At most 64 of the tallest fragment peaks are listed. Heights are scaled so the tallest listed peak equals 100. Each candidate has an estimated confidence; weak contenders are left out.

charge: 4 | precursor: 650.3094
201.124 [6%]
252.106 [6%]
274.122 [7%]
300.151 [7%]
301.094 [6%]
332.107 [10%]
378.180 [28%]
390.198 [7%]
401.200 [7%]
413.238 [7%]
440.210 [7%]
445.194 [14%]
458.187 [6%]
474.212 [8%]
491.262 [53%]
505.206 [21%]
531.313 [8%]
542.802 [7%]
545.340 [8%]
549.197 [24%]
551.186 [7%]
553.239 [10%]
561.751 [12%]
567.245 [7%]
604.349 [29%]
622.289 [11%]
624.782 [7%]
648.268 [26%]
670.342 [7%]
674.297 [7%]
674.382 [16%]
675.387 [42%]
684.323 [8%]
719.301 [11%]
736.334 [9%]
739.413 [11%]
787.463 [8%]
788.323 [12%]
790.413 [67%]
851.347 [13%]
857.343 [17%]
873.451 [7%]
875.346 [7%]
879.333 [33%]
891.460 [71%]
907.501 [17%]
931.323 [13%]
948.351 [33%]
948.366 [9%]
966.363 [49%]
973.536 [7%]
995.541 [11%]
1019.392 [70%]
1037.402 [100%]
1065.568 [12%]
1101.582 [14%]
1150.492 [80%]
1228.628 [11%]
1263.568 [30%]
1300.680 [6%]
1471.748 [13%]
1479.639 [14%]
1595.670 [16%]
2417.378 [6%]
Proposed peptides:
- NHC(cam)HVAC(cam)SALITDDLTDAILC(cam)AK, probability 99%
Calculated monoisotopic mass: 2597.2036 Da; Explained intensity: 69%; Cleavages seen: 16 of 22; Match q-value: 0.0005; Taxon: Mus musculus; Measured neutral mass: 2597.208 Da; Stretches of unproven order: N1-H2, C3-H4, T12-D13, D14-L15, C21-K23
Fragment annotation: 201.124 -> y(2)-NH3, 252.106 -> b(2), 274.122 -> internal LC(cam), 332.107 -> internal TDD, 378.180 -> y(3), 401.200 -> internal LTDA, 413.238 -> internal DAIL, 445.194 -> internal ITDD, 491.262 -> y(4), 549.197 -> b(4), 604.349 -> y(5), 648.268 -> b(5), 674.297 -> b(12)-NH3^2, 675.387 -> y(6), 719.301 -> b(6), 790.413 -> y(7), 873.451 -> y(8)-H2O, 879.333 -> b(7), 891.460 -> y(8), 948.351 -> b(8)-H2O, 966.363 -> b(8), 1019.392 -> b(9)-H2O, 1037.402 -> b(9), 1150.492 -> b(10), 1263.568 -> b(11), 1479.639 -> b(13)

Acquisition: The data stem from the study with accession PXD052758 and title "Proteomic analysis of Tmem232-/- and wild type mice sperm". Sample species: Mus musculus. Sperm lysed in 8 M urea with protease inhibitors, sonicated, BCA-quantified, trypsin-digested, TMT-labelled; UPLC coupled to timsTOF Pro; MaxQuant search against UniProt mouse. The sample: material: sperm from caudal epididymis; time: 8 weeks old; multiplexed genotypes: Tmem232 knockout and wild type. The sample was digested using trypsin. Acquired on timsTOF Pro. The peak lists were processed by MaxQuant, which moves fragments of known charge to their 1+ m/z.